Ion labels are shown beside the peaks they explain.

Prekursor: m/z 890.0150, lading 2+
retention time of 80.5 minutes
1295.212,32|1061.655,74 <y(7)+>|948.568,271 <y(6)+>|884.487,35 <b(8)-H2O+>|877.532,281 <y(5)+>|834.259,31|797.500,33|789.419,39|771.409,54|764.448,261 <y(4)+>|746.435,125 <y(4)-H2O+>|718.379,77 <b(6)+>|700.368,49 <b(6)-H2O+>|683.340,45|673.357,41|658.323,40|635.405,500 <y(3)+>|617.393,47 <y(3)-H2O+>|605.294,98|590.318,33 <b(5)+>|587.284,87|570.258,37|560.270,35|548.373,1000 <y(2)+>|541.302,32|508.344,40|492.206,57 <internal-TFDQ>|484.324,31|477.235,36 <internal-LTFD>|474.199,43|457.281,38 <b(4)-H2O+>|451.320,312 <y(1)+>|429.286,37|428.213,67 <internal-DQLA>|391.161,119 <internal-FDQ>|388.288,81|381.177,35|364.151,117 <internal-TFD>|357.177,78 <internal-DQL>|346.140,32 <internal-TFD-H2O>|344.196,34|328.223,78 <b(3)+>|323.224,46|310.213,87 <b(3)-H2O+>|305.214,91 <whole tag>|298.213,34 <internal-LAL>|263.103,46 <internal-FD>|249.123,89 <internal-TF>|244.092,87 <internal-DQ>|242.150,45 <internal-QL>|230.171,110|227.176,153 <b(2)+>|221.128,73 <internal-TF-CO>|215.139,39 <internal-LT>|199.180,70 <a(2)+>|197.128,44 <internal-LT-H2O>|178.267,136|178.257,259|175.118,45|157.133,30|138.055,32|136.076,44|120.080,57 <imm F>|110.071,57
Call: ILTFDQLALESPK(+304.21)
Estimated confidence: very strong, 99%
Also possible: none found
Modifications: a TMTpro tag on K13
Elemental formula: C76[13C]7H136N16[15N]2O24
Backbone bonds with an ion: 10 of 12
From protein: Large ribosomal subunit protein eL18 (Rpl18, P35980)
Protein positions: 120-132
Species: Mus musculus
Observed mass: 1778.015 Da

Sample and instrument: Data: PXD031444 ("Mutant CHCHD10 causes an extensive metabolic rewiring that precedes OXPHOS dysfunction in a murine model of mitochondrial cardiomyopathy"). Source organism: Mus musculus. Recorded for this sample: material: heart. The digesting enzyme was trypsin. The fragmentation method was HCD, and the measurements were made on Orbitrap Fusion Lumos.